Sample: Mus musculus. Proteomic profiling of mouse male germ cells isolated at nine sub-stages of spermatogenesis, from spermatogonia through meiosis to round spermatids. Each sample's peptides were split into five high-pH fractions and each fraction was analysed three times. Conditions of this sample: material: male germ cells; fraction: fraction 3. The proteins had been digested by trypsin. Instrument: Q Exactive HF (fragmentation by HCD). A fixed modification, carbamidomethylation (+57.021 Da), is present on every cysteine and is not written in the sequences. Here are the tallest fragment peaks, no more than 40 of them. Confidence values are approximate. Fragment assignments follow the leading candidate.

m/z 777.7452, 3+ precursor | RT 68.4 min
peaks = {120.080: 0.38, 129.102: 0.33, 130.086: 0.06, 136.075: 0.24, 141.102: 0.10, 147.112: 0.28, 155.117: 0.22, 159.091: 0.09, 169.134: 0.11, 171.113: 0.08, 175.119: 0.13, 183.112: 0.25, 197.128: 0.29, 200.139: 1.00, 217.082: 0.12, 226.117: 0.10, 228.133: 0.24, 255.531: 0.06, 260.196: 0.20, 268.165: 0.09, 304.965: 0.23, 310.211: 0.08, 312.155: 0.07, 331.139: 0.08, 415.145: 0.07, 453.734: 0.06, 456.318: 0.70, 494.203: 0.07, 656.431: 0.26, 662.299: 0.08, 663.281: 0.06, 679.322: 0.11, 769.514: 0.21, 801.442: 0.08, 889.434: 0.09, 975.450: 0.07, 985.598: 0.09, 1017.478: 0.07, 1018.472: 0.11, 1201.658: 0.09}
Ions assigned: 129.102 is y1-H2O, 130.086 is y1-NH3, 147.112 is y1, 169.134 is internal PV-CO, 197.128 is internal PV, 200.139 is a2, 217.082 is internal DT, 228.133 is b2, 260.196 is y2, 310.211 is internal LPV, 456.318 is y4, 656.431 is y6, 769.514 is y7, 889.434 is b9, 985.598 is y9, 1017.478 is b10, 1201.658 is y11
Top hit: NLPAHGGQNQLDTSEISLPVLK [highly likely, 90%]
Calculated monoisotopic mass: 2330.2230 Da
Error: -4.0 ppm
Share of listed intensity explained: 60%
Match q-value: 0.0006